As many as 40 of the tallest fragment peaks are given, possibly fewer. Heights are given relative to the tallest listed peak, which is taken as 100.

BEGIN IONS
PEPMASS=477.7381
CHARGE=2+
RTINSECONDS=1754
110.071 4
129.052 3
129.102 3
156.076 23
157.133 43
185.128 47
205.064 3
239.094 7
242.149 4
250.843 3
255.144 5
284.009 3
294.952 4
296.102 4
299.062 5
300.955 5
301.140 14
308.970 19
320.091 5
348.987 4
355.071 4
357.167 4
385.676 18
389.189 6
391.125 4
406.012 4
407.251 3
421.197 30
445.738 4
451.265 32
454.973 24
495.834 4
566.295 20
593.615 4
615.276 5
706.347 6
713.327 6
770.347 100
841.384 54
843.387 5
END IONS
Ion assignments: 156.076 (y(1)), 255.144 (y(2)), 451.265 (y(4)), 566.295 (y(5)), 713.327 (y(6)), 357.167 (y(6)(2+)), 770.347 (y(7)), 385.676 (y(7)(2+)), 841.384 (y(8)), 421.197 (y(8)(2+)), 185.128 (b(2)), 242.149 (b(3)), 389.189 (b(4)), 706.347 (y(7)-CH4SO), 157.133 (a(2)), 445.738 (precursor-CH4SO(2+)), 205.064 (internal GM[Oxidation]), 320.091 (internal GM[Oxidation]D), 391.125 (internal AGM[Oxidation]D), 110.071 (Imm-H)
Candidates, best first: {"IAGM[Oxidation]DPVVH": 0.99}
PTMs: oxidation on M4; Elemental formula: C41H67N11O13S; Monoisotopic mass: 953.4641 Da; Cleavages seen: 7 of 8; Organism: Homo sapiens; Order not fixed by the main ion series: P6-V7

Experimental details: Organism: Homo sapiens. Ions fragmented via HCD.